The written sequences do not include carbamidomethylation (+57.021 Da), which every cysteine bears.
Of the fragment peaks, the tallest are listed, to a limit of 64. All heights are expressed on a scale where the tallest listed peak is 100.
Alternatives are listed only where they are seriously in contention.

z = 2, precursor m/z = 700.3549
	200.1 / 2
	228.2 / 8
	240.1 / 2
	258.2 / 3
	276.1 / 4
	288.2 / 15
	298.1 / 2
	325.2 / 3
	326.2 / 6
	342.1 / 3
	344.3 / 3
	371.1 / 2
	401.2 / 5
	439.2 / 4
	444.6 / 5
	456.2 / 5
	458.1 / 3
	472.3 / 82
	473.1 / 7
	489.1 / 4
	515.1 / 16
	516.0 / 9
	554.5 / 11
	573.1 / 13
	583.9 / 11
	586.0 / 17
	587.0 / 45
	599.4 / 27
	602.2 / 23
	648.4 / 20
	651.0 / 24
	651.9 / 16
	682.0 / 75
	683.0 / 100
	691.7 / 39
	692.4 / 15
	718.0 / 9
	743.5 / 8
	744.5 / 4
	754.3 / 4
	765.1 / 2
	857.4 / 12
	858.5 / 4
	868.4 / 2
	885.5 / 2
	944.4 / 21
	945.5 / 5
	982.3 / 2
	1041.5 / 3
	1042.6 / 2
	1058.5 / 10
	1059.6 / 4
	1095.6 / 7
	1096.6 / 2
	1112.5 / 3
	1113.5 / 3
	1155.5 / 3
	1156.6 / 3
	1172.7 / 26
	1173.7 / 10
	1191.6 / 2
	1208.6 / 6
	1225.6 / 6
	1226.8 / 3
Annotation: y2 +IR at 288.2; y3 +I at 401.2; y6 +NNN at 743.5; y7 +N at 857.4; y8 +S at 944.4; y9 +N at 1058.5; y10 +N at 1172.7; y10^2 at 587.0; b2 +NI at 228.2; b3 +N at 342.1; b4 +N at 456.2; b8 at 885.5; b10 +NI at 1112.5; b11 +I at 1225.6; y9-NH3 at 1041.5; y10-NH3 at 1155.5; b3-NH3 at 325.2; b4-NH3 at 439.2; b7-NH3 at 754.3; b8-NH3 at 868.4; b10-NH3 at 1095.6; b11-NH3 at 1208.6; a2 at 200.1; y4 or a5 at 515.1; parent-H2O^2 at 691.7; y6 M+1 at 744.5; y7 M+1 at 858.5; y8 M+1 at 945.5; y9-NH3 M+1 at 1042.6; y9 M+1 at 1059.6; b10-NH3 M+1 at 1096.6; y10-NH3 M+1 at 1156.6; y10 M+1 at 1173.7; b11 M+1 at 1226.8
Leading candidate: NINNSNNNNIIR [high]
Chemical formula: C55H94N22O21
Calculated mass: 1398.6964 Da
Cleavages seen: 9 of 11
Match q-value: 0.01
Organism: Saccharomyces cerevisiae

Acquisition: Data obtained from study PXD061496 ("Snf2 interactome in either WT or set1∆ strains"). The sample analysed here came from Saccharomyces cerevisiae. The peptides come from proteins digested with trypsin. MS instrument: Orbitrap Fusion. MS2 resolution: low (0.5 m/z tolerance).